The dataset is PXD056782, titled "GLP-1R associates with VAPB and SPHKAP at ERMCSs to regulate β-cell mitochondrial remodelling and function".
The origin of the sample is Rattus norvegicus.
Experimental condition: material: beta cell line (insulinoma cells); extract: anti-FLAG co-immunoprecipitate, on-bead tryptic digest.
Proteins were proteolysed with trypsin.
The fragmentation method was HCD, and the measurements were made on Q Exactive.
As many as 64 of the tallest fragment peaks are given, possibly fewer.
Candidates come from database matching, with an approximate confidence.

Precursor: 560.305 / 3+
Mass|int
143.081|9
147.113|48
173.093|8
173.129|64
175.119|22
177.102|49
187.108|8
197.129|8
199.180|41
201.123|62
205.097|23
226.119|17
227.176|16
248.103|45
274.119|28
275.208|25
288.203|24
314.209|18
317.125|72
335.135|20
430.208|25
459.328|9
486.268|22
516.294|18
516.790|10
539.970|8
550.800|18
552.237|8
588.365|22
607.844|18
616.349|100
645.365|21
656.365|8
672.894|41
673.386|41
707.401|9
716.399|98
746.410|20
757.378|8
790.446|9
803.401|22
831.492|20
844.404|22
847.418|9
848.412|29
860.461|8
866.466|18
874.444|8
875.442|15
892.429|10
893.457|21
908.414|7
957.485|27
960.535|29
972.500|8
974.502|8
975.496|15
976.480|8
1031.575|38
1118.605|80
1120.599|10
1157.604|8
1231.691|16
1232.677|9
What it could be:
- (+43.01)-GFSLLSAEDKEALKK (0.75)
Observed mass: 1677.893 Da
Annotated peaks: 147.113 (y1); 173.129 (internal SL-CO); 199.180 (internal LL-CO); 201.123 (internal SL); 227.176 (internal LL); 248.103 (b2); 275.208 (y2); 314.209 (internal SLL); 317.125 (b3-H2O); 335.135 (b3); 430.208 (b4-H2O); 459.328 (y4); 516.294 (y9²⁺); 550.800 (y10-H2O²⁺); 588.365 (y5); 616.349 (y11²⁺); 672.894 (y12²⁺); 707.401 (y13-H2O²⁺); 716.399 (y13²⁺); 831.492 (y7); 848.412 (b8); 960.535 (y8); 1031.575 (y9); 1118.605 (y10); 1231.691 (y11)